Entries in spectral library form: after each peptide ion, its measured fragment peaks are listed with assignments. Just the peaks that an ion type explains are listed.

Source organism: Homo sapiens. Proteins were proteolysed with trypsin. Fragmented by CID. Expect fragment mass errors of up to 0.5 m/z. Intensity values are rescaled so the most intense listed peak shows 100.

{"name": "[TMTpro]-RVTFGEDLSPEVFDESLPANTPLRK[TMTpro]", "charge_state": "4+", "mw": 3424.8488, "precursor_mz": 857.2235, "mz": [451.4, 555.4, 601.1, 611.9, 655.7, 657.7, 701.2, 706.7, 765.8, 768.7, 818.2, 823.3, 891.9, 896.9, 946.5, 949.3, 1010.9, 1013.9, 1048.0, 1059.6, 1109.8, 1114.0, 1201.0, 1202.0, 1207.9, 1310.0], "intensity": [17, 75, 100, 10, 66, 23, 50, 37, 65, 68, 84, 83, 24, 89, 47, 39, 9, 25, 12, 90, 13, 26, 22, 11, 9, 27], "assignment": ["y1", "b7++", "y8++", "b8++", "b9++", "y9++", "y10++", "y16+++", "y11++", "b11++", "b12++", "y12++", "b13++", "y13++", "y14++", "b14++", "y15++", "b15++", "b16-H2O++", "y16++", "b7", "b17++", "y8", "y8 iso1", "y19-H2O++", "y21++"]}
Probability correct: 99%

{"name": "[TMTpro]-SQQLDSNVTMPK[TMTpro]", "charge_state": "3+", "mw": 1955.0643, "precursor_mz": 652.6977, "mz": [274.8, 451.5, 539.7, 548.5, 549.5, 589.1, 630.7, 639.7, 679.6, 680.5, 696.2, 705.3, 780.7, 781.6, 1077.7], "intensity": [4, 2, 5, 66, 17, 43, 40, 21, 3, 1, 100, 20, 11, 3, 1], "assignment": ["y2++", "y1", "b7++", "y2", "y2 iso1", "b8++", "b9-H2O++", "b9++", "y3", "y3 iso1", "b10-H2O++", "b10++", "y4", "y4 iso1", "b7"]}
Probability correct: 99%

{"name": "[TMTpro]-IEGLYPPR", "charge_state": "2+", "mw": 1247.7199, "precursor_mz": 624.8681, "mz": [255.3, 369.3, 390.4, 418.4, 419.3, 532.5, 547.5, 548.4, 604.4, 616.1, 702.6, 703.5, 717.6, 831.6, 832.6, 880.7, 881.6], "intensity": [5, 24, 10, 38, 4, 13, 45, 5, 12, 14, 64, 7, 32, 47, 5, 100, 6], "assignment": ["y2-NH3", "y3", "a1", "b1", "b1 iso1", "y4", "b2", "b2 iso1", "b3", "p-H2O++", "y6", "y6 iso1", "b4", "y7", "y7 iso1", "b5", "b5 iso1"]}
Probability correct: 99%